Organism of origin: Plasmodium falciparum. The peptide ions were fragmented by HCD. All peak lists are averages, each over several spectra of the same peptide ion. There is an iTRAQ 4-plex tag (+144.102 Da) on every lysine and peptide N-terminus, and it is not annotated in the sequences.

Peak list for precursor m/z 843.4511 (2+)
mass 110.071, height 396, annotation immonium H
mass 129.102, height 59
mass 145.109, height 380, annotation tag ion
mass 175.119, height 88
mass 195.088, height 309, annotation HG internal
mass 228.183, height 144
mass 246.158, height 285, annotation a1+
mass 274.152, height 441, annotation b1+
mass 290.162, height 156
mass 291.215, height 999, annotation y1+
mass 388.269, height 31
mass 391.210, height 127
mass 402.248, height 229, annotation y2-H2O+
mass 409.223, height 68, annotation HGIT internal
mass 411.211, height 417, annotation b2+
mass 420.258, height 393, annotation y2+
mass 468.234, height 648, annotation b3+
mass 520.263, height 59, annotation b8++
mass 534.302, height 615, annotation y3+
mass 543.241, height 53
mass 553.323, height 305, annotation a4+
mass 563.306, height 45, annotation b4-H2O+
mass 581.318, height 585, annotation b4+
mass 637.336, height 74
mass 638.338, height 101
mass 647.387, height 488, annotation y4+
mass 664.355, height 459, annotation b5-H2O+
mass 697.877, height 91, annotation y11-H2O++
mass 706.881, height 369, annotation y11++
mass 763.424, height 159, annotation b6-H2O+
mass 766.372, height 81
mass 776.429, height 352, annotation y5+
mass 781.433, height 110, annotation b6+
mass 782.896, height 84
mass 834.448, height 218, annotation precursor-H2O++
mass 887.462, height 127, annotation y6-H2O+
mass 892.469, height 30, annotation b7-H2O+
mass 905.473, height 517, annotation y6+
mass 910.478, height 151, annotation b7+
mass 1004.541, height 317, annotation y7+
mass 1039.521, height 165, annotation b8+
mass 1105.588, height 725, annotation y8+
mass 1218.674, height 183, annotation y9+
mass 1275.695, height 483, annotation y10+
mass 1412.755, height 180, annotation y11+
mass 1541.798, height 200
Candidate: EHGITVEELNEK 99%
Explained intensity: 90%; Bonds covered: 11 of 11; Protein: Eukaryotic translation initiation factor 2 subunit 1 (eIF2alpha, Q8IBH7); Protein positions: 125-136